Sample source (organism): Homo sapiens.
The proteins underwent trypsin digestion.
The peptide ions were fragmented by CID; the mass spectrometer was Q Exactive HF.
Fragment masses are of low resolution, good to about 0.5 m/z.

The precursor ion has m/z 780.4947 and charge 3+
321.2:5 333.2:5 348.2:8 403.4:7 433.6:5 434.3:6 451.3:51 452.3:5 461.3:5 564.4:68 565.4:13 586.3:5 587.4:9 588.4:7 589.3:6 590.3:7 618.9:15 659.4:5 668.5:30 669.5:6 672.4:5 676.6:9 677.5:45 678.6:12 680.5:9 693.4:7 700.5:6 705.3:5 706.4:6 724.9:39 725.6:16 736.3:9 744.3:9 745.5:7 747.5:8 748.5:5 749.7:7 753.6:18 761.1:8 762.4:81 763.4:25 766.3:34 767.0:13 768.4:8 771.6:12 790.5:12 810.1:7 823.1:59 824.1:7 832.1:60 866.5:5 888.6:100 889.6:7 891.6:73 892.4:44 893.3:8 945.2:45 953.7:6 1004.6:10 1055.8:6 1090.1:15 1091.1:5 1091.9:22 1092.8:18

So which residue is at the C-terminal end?
Lysine (K)

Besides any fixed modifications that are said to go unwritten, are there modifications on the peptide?
Yes. On the peptide: a TMTpro tag on the N-terminus, a TMTpro tag on K2 and a TMTpro tag on K13.

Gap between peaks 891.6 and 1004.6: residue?
A difference of 113.0 is observed; it matches leucine or isoleucine (L/I), residue mass 113.1.

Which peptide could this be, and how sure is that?
(tmtpro)-EK(tmtpro)PGSEVLTLLLK(tmtpro), very strong, 99%

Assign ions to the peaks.
  888.6 b11^2
  891.6 y5
  564.4 y2
  832.1 b10^2
  823.1 b10-H2O^2
  451.3 y1
  677.5 y3
  945.2 b12^2
  724.9 b8^2
  668.5 b7^2
  618.9 b6^2
  565.4 y2 M+1
  678.6 y3 M+1
  790.5 y4
  1004.6 y6
  953.7 y12^2
  452.3 y1 M+1
  866.5 b2

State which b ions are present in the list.
b2, b6, b7, b8, b10, b11 and b12.

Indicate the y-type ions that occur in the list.
y1, y2, y3, y4, y5, y6 and y12.